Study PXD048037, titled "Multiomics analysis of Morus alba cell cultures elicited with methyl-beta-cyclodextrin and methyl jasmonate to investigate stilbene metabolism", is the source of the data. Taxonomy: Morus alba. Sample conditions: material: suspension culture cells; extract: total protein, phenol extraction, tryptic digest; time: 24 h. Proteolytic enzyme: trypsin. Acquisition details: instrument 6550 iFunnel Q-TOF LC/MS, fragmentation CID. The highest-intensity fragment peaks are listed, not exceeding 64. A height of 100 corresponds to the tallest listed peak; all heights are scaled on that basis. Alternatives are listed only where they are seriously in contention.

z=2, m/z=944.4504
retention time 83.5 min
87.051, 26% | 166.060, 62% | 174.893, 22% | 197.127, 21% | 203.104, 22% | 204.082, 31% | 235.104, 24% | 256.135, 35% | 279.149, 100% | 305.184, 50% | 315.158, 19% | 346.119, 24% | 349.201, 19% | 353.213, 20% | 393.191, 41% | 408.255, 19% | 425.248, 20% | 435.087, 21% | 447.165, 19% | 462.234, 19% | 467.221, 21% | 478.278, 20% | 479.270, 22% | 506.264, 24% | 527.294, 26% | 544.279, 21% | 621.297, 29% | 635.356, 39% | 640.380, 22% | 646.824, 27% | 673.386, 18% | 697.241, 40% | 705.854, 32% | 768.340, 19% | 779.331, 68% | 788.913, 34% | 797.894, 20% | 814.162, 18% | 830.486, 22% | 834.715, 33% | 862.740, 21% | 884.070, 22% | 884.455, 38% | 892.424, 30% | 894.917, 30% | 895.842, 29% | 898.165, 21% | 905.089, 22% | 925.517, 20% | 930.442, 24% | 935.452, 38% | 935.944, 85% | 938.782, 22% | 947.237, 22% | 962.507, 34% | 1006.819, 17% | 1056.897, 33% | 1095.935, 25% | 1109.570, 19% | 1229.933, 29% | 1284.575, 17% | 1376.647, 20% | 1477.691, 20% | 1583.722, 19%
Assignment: (+27.99)-HLNLDFDLITDEETGK (80%)
Neutral mass: 1886.886 Da
Explained peaks:
y3	305.184
y7	779.331
y8	892.424
b1	166.060
b2	279.149
b3	393.191
b4	506.264
b5	621.297
b9	1109.570
b13	1583.722
y13-H2O	1477.691
a4	478.278
precursor-H2O 2+	935.452
precursor-NH3 2+	935.944